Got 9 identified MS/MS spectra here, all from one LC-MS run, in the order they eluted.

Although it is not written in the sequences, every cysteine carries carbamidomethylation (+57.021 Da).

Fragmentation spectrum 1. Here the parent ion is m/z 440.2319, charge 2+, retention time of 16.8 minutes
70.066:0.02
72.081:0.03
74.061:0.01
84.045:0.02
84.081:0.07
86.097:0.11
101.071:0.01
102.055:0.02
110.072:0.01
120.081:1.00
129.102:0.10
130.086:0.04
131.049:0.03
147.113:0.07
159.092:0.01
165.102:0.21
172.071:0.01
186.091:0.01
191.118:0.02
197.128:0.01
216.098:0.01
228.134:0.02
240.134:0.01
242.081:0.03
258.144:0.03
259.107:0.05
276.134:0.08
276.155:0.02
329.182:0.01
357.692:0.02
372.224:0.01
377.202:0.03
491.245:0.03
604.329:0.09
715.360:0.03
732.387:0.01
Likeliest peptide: FQLNTEK 99%
Elemental formula: C39H62N10O13
Precursor mass error: -0.6 ppm
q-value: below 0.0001
Fragment annotation: Imm-F at 120.08; Imm-L/I at 86.10; y1-H2O at 129.10; y5 at 604.33; b2 at 276.13; y1 at 147.11; Imm-K-NH3 at 84.08; b2-NH3 at 259.11; y1-NH3 at 130.09; y4 at 491.25; y3 at 377.20; y6-NH3 at 715.36; y2-H2O at 258.14; y6-H2O^2 at 357.69; LN internal at 228.13; Imm-E at 102.06; Imm-E-H2O at 84.05; y2 at 276.16; NT internal at 216.10; LNT internal at 329.18; Imm-Q at 101.07; y6 at 732.39; Imm-T at 74.06

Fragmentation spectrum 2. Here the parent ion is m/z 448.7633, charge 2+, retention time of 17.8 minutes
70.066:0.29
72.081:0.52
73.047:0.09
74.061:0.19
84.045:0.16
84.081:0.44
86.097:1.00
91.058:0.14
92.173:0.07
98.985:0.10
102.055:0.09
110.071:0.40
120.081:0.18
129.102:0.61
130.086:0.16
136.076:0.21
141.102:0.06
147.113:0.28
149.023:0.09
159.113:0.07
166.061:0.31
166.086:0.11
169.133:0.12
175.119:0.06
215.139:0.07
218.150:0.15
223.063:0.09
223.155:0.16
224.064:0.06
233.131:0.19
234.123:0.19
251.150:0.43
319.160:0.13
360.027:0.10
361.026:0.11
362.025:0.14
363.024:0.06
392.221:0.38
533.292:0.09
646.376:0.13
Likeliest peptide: IHLTIGDK 99%
Elemental formula: C40H69N11O12
Precursor mass error: -0.7 ppm
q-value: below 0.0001
Fragment annotation: Imm-L/I at 86.10; y1-H2O at 129.10; Imm-K-NH3 at 84.08; b2 at 251.15; Imm-H at 110.07; y7^2 at 392.22; y1 at 147.11; Imm-T at 74.06; a2 at 223.16; y1-NH3 at 130.09; y3 at 319.16; y6 at 646.38; y5 at 533.29

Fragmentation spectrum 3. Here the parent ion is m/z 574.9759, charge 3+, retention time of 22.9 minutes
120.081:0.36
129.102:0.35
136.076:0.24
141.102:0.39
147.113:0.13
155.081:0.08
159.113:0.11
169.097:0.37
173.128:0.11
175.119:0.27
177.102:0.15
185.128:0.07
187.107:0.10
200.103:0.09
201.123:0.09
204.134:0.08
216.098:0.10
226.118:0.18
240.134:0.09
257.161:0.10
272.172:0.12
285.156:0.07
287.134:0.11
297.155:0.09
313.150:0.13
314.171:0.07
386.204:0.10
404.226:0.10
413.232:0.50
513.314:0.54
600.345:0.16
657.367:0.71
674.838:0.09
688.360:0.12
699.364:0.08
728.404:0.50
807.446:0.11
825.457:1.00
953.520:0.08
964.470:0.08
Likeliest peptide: VSQALEAAGAPAGSPAAVR 99%
Elemental formula: C73H123N23O25
Precursor mass error: -0.1 ppm
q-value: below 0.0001
Fragment annotation: y9 at 825.46; y7 at 657.37; y5 at 513.31; y8 at 728.40; y9^2 at 413.23; b2-H2O at 169.10; y1 at 175.12; GAP internal at 226.12; y6 at 600.35; PAGS internal at 313.15; SQA internal at 287.13; y9-H2O at 807.45; a2 at 159.11; y5^2 at 257.16; b4 at 386.20; SQ internal at 216.10; b2 at 187.11; y9-H2O^2 at 404.23; b3-H2O at 297.16; QA internal at 200.10; APA internal at 240.13; y11 at 953.52; b7 at 699.36; ALE internal at 314.17; AL internal at 185.13

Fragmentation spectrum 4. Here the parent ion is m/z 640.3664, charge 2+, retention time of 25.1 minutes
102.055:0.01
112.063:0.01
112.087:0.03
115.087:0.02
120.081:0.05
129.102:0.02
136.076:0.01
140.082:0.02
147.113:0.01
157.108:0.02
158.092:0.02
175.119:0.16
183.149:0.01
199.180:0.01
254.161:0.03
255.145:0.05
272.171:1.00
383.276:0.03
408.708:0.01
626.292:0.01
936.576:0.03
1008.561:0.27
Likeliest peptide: ILRPIWNDPR 90%
Elemental formula: C59H94N18O14
Precursor mass error: -1.1 ppm
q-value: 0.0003
Fragment annotation: y2 at 272.17; b8 at 1008.56; y1 at 175.12; y2-NH3 at 255.15; b3 at 383.28; y2-H2O at 254.16; Imm-R-NH3 at 112.09; y1-NH3 at 158.09; y1-H2O at 157.11; PIWND internal at 626.29; a2 at 199.18

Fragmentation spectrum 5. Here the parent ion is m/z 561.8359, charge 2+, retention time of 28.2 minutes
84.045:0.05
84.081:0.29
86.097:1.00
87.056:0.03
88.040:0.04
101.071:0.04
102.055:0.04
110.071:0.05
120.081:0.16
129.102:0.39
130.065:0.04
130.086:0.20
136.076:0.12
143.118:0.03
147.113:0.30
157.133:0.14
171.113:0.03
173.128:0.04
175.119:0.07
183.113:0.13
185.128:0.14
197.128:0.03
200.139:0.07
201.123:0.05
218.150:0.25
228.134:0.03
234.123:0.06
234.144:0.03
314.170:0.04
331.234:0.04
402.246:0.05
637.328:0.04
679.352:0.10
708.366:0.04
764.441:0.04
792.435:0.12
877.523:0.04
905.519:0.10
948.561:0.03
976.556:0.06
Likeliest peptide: (pyro)-QLRPNSLLAK 90%
Elemental formula: C50H87N15O14
Precursor mass error: +1.4 ppm
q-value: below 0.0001
Fragment annotation: Imm-L/I at 86.10; y1-H2O at 129.10; y1 at 147.11; Imm-K-NH3 at 84.08; y2 at 218.15; y1-NH3 at 130.09; LA-CO internal at 157.13; LA internal at 185.13; b7 at 792.44; b8 at 905.52; b6 at 679.35; y2-H2O at 200.14; b9 at 976.56; y2-NH3 at 201.12; a1 at 84.05; a8 at 877.52; a7 at 764.44; y3 at 331.23; Imm-Q at 101.07; a9 at 948.56; Imm-N at 87.06; a2 at 197.13

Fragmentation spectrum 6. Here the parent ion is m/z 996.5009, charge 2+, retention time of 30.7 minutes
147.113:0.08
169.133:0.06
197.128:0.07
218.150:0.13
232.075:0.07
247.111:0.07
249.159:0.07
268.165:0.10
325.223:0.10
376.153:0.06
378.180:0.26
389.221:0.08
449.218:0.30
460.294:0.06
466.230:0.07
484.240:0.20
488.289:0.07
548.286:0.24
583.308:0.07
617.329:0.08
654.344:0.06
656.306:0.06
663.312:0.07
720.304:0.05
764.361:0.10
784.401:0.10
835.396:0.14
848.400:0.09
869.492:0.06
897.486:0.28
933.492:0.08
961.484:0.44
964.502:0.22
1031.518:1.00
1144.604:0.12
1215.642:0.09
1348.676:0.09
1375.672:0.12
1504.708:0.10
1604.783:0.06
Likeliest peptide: KLM(ox)VECAIPVATDVACAK 99%
Elemental formula: C84H146N22O27S3
Precursor mass error: -0.9 ppm
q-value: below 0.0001
Fragment annotation: y10 at 1031.52; b8 at 961.48; y4 at 449.22; b8-CH4SO at 897.49; y3 at 378.18; y5 at 548.29; parent-CH4SO^2 at 964.50; PVATD internal at 484.24; y8 at 835.40; y2 at 218.15; y13 at 1375.67; y11 at 1144.60; b7-CH4SO at 784.40; y14 at 1504.71; y7 at 764.36; b3-CH4SO at 325.22; PVA internal at 268.17; b7 at 848.40; y12 at 1215.64; a8 at 933.49; b5 at 617.33; b3 at 389.22; y1 at 147.11; PV internal at 197.13; y6 at 663.31; M(ox)V internal at 247.11; CA internal at 232.08; b4 at 488.29; PVATDV internal at 583.31; PV-CO internal at 169.13; a4 at 460.29; M(ox)VE internal at 376.15

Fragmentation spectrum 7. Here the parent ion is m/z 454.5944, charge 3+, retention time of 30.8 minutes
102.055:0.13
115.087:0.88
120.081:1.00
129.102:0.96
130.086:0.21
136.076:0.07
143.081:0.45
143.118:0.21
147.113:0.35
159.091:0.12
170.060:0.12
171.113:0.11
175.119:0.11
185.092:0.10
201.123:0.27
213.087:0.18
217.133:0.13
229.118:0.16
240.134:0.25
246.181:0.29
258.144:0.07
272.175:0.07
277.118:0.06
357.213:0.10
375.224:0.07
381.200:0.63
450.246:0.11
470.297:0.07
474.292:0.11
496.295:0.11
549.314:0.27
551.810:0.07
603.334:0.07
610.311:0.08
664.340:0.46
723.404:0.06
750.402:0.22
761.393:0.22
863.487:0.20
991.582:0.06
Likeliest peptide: AAVEKLFEVEVK 99%
Elemental formula: C63H104N14O19
Precursor mass error: +0.8 ppm
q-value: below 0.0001
Fragment annotation: Imm-F at 120.08; y1-H2O at 129.10; a2 at 115.09; b2 at 143.08; y1 at 147.11; y2 at 246.18; VE-CO internal at 201.12; EK-H2O internal at 240.13; y6 at 750.40; y1-NH3 at 130.09; AV-CO internal at 143.12; y7 at 863.49; VE internal at 229.12; Imm-E at 102.06; y8^2 at 496.30; AV internal at 171.11; y4 at 474.29; y3-H2O at 357.21; y5 at 603.33; EK internal at 258.14; y3 at 375.22; VEKL internal at 470.30; y9-H2O^2 at 551.81; FE internal at 277.12; y8 at 991.58
Looks chimeric with: FPDVQFR/2 at m/z 454.74, with y1 at 175.12; y3 at 450.25; y4 at 549.31; y5 at 664.34; y6 at 761.39

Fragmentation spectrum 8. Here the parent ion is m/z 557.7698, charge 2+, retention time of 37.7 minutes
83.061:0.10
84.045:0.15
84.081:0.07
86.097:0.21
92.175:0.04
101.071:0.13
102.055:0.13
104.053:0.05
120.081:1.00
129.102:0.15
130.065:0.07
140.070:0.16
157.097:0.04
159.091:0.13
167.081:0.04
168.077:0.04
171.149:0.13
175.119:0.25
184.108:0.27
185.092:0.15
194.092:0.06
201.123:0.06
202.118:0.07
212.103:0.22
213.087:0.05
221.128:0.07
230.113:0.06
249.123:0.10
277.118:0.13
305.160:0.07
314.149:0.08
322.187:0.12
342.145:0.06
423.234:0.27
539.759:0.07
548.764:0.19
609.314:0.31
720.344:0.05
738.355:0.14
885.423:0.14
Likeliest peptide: QTFEWTFR 99%
Elemental formula: C53H71N13O14
Precursor mass error: +0.6 ppm
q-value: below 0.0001
Fragment annotation: Imm-F at 120.08; y4 at 609.31; y3 at 423.23; y1 at 175.12; b2-H2O at 212.10; parent-H2O^2 at 548.76; Imm-E-H2O at 84.05; y6 at 885.42; y5 at 738.36; Imm-E at 102.06; a1 at 101.07; FE internal at 277.12; Imm-W at 159.09; y2 at 322.19; TF internal at 249.12; TF-CO internal at 221.13; a2 at 202.12; y4^2 at 305.16; b2 at 230.11; y5-H2O at 720.34; b2-NH3 at 213.09

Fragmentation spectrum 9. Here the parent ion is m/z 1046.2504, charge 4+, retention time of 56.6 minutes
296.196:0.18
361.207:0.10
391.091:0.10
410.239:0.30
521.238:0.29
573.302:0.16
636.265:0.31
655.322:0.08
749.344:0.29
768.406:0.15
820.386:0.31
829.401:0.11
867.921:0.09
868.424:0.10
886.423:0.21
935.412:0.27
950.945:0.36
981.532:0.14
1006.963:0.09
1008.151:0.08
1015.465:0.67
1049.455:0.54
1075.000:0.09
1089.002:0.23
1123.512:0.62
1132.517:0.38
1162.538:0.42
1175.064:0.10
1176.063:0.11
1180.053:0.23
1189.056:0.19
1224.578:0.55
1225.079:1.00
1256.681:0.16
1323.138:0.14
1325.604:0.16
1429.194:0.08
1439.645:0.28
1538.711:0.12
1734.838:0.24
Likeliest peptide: VMVTSHLGRPTEGEYNEEFSLAPVVNYLNDALDCDVK 99%
Elemental formula: C182H281N47O62S2
Precursor mass error: +0.1 ppm
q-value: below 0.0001
Fragment annotation: b22^2+i at 1225.08; b18^2 at 1015.47; b20-H2O^2 at 1123.51; b22^2 at 1224.58; y9 at 1049.46; y10 at 1162.54; b20^2 at 1132.52; b17^2 at 950.95; y5 at 636.27; y7 at 820.39; PVVN internal at 410.24; y4 at 521.24; y6 at 749.34; y12 at 1439.65; y8 at 935.41; y15 at 1734.84; b19^2 at 1089.00; b21-H2O^2 at 1180.05; b16^2 at 886.42; b21^2 at 1189.06; PVV internal at 296.20; y11 at 1325.60; PVVNY internal at 573.30; b7 at 768.41; b9 at 981.53; y13 at 1538.71; b15^2 at 829.40; y15^2+i at 868.42; y3 at 361.21; DCD internal at 391.09; y15^2 at 867.92; b6 at 655.32; b26^2 at 1429.19

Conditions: Sample species: Aliivibrio salmonicida LFI1238. The study tests whether the fish pathogen Aliivibrio salmonicida LFI1238 can degrade and use chitin despite gene decay in its chitinolytic pathway. Proteomics was done on cultures grown on beta-chitin as the sole carbon source, split into supernatant, cell pellet and substrate-bound fractions, to detect the chitinase and lytic polysaccharide monooxygenases. Sample conditions: strain: LFI1238; medium: minimal medium with 1% beta-chitin as sole carbon source; time: mid-exponential phase. The proteins underwent trypsin digestion. Instrument and fragmentation method: Q Exactive, HCD.